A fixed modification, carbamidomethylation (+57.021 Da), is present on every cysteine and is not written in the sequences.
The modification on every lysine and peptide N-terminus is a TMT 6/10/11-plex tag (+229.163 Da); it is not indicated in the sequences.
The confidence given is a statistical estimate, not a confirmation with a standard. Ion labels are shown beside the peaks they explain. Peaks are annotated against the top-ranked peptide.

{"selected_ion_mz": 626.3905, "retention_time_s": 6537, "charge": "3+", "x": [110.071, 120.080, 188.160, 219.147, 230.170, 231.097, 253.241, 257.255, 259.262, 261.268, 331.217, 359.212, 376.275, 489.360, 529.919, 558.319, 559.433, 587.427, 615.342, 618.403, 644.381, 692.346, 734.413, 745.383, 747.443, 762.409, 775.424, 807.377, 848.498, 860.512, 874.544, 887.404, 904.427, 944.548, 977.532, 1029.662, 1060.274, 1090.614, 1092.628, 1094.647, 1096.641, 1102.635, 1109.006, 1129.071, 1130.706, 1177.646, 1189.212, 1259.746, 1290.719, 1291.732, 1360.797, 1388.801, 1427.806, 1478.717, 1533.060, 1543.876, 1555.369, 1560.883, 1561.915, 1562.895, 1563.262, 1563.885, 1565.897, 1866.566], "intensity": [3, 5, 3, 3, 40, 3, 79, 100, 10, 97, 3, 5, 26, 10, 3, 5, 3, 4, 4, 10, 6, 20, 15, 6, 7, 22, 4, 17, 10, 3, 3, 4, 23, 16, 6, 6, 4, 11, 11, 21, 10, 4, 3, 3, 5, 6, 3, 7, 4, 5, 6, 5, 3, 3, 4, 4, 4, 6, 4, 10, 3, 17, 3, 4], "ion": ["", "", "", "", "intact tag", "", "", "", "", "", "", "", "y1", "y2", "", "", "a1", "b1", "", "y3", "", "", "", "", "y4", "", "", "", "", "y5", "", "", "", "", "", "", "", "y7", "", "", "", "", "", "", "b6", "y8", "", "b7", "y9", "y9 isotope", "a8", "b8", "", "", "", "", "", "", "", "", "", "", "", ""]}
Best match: KISTEIEELK - 0.90
PTMs: only the fixed ones; Molecular formula: C76[13C]12H152N15[15N]3O25; Mass error: +0.4 ppm; Intensity explained: 20%; Bonds covered: 8 of 9; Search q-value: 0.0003; Protein match: B box-type domain-containing protein (MGAL_10B068206, A0A8B6CRL6); Taxon: Mytilus galloprovincialis; Order taken from the database: T4-E5

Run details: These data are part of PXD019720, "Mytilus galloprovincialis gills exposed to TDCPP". In terms of species, the sample is from Mytilus galloprovincialis. Experimental condition: run type: fraction series; material: gills; mixed conditions: control, solvent control (acetone) and TDCPP 10 µg/L at 7 and 28 days; extract: high pH reversed-phase peptide fraction; fraction: fraction 5. The protein sample was treated with trypsin for digestion. These spectra were measured on LTQ Orbitrap Elite.